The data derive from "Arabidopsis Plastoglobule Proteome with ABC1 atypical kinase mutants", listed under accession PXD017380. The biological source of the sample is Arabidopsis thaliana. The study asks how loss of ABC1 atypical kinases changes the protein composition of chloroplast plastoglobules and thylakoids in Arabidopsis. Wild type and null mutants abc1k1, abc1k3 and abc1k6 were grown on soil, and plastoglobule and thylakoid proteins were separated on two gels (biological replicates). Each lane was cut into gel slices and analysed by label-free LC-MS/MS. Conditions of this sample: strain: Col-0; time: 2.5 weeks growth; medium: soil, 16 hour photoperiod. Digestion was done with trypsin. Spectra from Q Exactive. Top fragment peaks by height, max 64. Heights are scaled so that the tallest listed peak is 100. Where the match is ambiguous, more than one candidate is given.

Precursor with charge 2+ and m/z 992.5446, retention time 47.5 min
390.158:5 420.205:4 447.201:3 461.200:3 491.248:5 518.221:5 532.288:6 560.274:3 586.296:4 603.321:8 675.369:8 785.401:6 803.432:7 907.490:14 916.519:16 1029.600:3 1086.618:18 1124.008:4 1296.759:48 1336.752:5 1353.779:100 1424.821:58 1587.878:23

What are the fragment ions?
420.205 y4
491.248 y5
560.274 b5
675.369 y7
803.432 y8
907.490 y18(2+)
916.519 y9
1029.600 y10
1086.618 y11
1296.759 y13
1336.752 y14-NH3
1353.779 y14
1424.821 y15
1587.878 y16

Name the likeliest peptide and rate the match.
IGPEYAGPLGILQALADGTK
Confidence: 0.99

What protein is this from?
NAD(P)H-quinone oxidoreductase subunit 1, chloroplastic (ndhA, Q37165), residues 62 to 81.

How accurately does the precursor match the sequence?
Against the calculated m/z of 992.5411, the error is +3.5 ppm.